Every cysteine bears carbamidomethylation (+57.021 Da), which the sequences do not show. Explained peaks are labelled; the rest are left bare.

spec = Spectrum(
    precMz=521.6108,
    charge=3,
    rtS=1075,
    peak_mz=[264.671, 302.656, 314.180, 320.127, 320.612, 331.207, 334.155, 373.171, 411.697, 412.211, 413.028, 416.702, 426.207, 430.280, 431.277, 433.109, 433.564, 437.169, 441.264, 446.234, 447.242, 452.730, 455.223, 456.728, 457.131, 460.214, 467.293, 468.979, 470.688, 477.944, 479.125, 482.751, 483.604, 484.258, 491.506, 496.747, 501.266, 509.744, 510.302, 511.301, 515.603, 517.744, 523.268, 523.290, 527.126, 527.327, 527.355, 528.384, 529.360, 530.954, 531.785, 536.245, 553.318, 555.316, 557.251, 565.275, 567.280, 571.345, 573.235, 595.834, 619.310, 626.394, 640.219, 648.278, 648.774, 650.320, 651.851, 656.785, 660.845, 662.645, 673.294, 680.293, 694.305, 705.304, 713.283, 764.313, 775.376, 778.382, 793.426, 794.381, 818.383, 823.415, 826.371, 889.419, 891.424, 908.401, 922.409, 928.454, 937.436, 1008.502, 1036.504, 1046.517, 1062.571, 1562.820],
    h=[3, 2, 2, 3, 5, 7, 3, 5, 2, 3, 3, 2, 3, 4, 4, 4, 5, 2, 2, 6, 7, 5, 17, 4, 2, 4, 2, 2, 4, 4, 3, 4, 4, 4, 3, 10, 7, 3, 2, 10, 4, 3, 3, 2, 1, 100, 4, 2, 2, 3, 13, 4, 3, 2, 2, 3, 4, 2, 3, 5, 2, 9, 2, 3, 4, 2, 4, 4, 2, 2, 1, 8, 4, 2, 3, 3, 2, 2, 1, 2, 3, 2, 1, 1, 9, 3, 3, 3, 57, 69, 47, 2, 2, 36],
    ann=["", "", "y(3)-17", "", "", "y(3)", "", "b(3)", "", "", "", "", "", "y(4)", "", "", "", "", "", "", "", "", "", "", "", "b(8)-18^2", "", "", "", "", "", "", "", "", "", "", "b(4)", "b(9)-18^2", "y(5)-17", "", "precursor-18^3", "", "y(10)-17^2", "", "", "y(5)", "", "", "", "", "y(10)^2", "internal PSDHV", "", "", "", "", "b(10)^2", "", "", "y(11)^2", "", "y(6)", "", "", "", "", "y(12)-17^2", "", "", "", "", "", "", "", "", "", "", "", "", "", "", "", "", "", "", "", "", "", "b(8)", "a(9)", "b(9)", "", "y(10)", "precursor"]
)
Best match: DKEKPSDHVPVVGR - 0.90
Modifications: none
Monoisotopic mass: 1561.8213 Da
Error: -6.8 ppm
Share of listed intensity explained: 61%
Cleavages seen: 6 of 13
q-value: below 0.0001

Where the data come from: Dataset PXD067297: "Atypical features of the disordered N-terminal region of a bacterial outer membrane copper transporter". The material is from Caulobacter vibrioides NA1000. The sample: strain: NA1000; medium: PYE. Digest: trypsin. The mass spectrometer was timsTOF Pro.